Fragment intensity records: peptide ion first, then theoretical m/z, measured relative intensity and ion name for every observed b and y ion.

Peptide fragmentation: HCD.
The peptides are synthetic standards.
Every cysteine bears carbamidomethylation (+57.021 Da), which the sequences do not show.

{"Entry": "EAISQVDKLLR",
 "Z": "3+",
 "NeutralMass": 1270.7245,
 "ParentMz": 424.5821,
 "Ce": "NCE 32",
 "mz": [175.119, 201.087, 265.195, 288.203, 322.708, 372.242, 401.287, 436.272, 479.788, 529.382, 536.330, 644.409, 743.477, 871.536, 958.568],
 "abundance": [36, 3, 5, 13, 6, 15, 29, 8, 100, 39, 14, 66, 80, 10, 16],
 "ann": ["y1", "b2", "y4²⁺", "y2", "y5²⁺", "y6²⁺", "y3", "y7²⁺", "y8²⁺", "y4", "y9²⁺", "y5", "y6", "y7", "y8"]}

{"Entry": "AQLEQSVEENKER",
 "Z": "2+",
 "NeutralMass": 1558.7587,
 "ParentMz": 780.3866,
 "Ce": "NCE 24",
 "mz": [200.103, 680.839, 804.385, 990.485, 1118.544, 1247.586, 1360.670],
 "abundance": [50, 100, 25, 50, 50, 25, 25],
 "ann": ["b2", "y11²⁺", "y6", "y8", "y9", "y10", "y11"]}

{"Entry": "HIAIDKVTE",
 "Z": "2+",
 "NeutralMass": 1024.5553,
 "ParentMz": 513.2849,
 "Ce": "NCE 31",
 "mz": [148.060, 249.108, 251.150, 322.187, 339.700, 348.177, 389.235, 435.271, 439.758, 476.271, 550.298, 591.298, 678.393, 704.383, 775.420, 777.462, 888.504],
 "abundance": [11, 70, 100, 13, 2, 3, 17, 14, 26, 8, 21, 11, 24, 9, 67, 22, 14],
 "ann": ["y1", "y2", "b2", "b3", "b6²⁺", "y3", "b7²⁺", "b4", "b8²⁺", "y4", "b5", "y5", "b6", "y6", "y7", "b7", "y8"]}